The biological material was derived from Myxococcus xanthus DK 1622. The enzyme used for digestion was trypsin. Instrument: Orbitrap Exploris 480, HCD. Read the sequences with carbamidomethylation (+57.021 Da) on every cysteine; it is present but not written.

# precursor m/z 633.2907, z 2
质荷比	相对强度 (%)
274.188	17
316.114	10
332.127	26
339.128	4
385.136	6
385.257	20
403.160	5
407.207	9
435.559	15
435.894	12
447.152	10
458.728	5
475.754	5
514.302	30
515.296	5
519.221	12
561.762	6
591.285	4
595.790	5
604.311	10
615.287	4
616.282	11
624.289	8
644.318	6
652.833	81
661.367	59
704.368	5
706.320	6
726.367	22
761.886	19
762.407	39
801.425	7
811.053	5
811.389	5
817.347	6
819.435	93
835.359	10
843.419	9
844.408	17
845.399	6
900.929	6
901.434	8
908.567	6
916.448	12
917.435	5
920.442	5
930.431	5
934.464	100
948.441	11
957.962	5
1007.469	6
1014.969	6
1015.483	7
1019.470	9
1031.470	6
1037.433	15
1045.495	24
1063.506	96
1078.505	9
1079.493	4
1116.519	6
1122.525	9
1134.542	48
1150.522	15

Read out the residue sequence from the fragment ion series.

Precursor m/z = 633.2907, charge = 2+, neutral mass = 1264.567 Da.

y-ion ladder, read starting at the C-terminus, from H2O plus a proton (19.018):
y? 385.257: +366.239 = an open gap
y? 514.302: +129.045 = E
y? 661.367: +147.065 = F
y? 762.407: +101.040 = T
y? 819.435: +57.028 = G
y? 934.464: +115.029 = D
y? 1063.506: +129.042 = E
y? 1134.542: +71.036 = A
Beyond the last y ion, up to the whole peptide (MH+): 131.03 = M

Here is the b series, read from the N-terminus and starting from a proton (1.007):
b? 332.127: +331.120 = an open gap
b? 447.152: +115.025 = D
b? 1037.433: +590.281 = an open gap
b? 1150.522: +113.089 = L/I
Subtracting water and the last b ion from MH+: 97.04 = P

From b 1037.433, y 385.257 and the neutral mass: 156.11 = R

The match is MAEDGTFERLP (calculated mass 1264.576 Da). Note that the steps do not separate L from I.

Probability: 0.90
Peak assignments: int. AED 316.11 | b3 332.13 | y3 385.26 | b4 447.15 | y8-H2O(2+) 458.73 | y4 514.30 | b9(2+) 519.22 | precursor-H2O(2+) 624.29 | y5 661.37 | y6 762.41 | y7-H2O 801.43 | y7 819.44 | y8-H2O 916.45 | y8-NH3 917.44 | y8 934.46 | b9 1037.43 | y9-H2O 1045.50 | y9 1063.51 | y10-H2O 1116.52 | a10 1122.53 | y10 1134.54 | b10 1150.52